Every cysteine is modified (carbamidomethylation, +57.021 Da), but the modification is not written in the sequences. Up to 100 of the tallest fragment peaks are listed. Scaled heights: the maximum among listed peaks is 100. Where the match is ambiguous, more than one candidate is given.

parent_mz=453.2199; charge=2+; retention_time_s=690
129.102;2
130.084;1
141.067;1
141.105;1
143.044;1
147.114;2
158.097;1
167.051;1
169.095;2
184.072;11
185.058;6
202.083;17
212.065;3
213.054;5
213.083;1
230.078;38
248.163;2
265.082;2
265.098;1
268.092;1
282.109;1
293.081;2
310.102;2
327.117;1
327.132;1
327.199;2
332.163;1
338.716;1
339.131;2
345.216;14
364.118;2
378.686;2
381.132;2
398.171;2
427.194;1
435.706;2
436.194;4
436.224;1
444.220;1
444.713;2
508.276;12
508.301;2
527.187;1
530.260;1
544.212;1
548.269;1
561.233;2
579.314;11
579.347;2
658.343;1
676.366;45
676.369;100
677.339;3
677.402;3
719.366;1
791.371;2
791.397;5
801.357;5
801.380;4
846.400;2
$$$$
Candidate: NDPAYPTK (near certain, 99%)
Modifications: none | Molecular formula: C40H60N10O14 | Matched intensity: 50% | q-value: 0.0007 | Precursor neutral mass: 904.425 Da
Fragment matches: 676.366 y6, 230.078 b2, 202.083 a2, 345.216 y3, 508.276 y4, 579.314 y5, 791.397 y7, 213.054 b2-NH3, 212.065 b2-H2O, 444.713 p-NH3^2, 147.114 y1, 398.171 b4, 129.102 y1-H2O, 248.163 y2, 169.095 internal PA, 310.102 b3-NH3, 561.233 b5, 327.199 y3-H2O, 530.260 internal PAYPT, 332.163 internal PAY, 327.132 b3, 444.220 p-H2O^2, 544.212 b5-NH3, 141.105 internal PA-CO, 130.084 y1-NH3

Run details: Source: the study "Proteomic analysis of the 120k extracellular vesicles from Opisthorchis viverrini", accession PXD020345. The sample is from Opisthorchis viverrini. The sample: material: 120k extracellular vesicles from adult worm excretory/secretory products; medium: RPMI 1640 with 1% glucose; extract: intravesicular cargo proteins (sonication release); fraction: gel slice 2. Enzymatic digestion was performed using trypsin. MS instrument: TripleTOF 6600.